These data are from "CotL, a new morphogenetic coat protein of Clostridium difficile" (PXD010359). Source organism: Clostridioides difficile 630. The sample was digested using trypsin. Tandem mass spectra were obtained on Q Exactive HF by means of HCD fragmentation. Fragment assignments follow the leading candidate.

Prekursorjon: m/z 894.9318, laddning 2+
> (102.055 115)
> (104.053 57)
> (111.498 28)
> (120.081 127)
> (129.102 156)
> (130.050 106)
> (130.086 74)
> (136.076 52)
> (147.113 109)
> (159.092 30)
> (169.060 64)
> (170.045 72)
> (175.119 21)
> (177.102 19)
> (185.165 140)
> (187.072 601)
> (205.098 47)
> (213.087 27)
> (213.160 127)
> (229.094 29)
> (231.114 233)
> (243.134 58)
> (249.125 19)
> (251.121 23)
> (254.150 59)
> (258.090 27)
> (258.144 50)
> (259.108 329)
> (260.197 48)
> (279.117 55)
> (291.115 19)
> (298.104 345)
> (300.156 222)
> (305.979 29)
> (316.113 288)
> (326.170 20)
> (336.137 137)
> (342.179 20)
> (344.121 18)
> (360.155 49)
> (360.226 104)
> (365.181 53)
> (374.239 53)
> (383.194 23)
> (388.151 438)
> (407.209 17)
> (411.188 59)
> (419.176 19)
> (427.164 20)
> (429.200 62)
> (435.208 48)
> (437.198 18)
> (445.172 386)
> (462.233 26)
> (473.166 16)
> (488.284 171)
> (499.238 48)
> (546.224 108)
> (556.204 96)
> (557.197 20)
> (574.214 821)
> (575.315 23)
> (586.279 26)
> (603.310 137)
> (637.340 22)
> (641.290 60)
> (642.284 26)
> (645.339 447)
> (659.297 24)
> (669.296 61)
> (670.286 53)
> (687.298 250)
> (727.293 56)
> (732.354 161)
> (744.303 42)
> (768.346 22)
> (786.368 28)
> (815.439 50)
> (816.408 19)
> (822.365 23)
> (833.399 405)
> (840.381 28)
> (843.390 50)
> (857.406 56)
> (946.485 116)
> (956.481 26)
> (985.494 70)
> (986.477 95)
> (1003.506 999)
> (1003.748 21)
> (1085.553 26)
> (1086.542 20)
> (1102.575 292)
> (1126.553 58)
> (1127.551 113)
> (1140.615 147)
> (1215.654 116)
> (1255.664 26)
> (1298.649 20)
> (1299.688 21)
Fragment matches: y1 = 147.113, y2 = 260.197, y3 = 374.239, y4 = 488.284, y5 = 603.310, y6 = 732.354, y7 = 833.399, y8 = 946.485, y9 = 1003.506, y10 = 1102.575, y11 = 1215.654, b2 = 259.108, b3 = 388.151, b4 = 445.172, b5 = 574.214, b6 = 687.298, b7 = 786.368, b8 = 843.390, b9 = 956.481, y1-H2O = 129.102, y1-NH3 = 130.086, y5-NH3 = 586.279, y9-H2O = 985.494, y9-NH3 = 986.477, y10-NH3 = 1085.553, b4-H2O = 427.164, b5-H2O = 556.204, a2 = 231.114, a3 = 360.155, a5 = 546.224, int. EG-H2O = 169.060, int. LV-CO = 185.165, int. EG = 187.072, int. LV = 213.160, int. NN = 229.094, int. EL = 243.134, int. EGE-H2O = 298.104, int. GEL = 300.156, int. EGE = 316.113, int. NNI = 342.179, int. DNN = 344.121, int. EGEL = 429.200, int. EDNN = 473.166, Imm-E = 102.055, Imm-F = 120.081
Suggested sequence: (pyro)-QFEGELVGLTEDNNIK (confidence 99%)
Mods: cyclisation to pyroglutamate on the N-terminus
Molecular formula: C78H121N19O29
Calculated monoisotopic mass: 1787.8578 Da
Bonds covered: 14 of 15
Protein: Ribosome maturation factor RimP (rimP, Q18BH3)
Protein positions: 114-129
Organism: Clostridioides difficile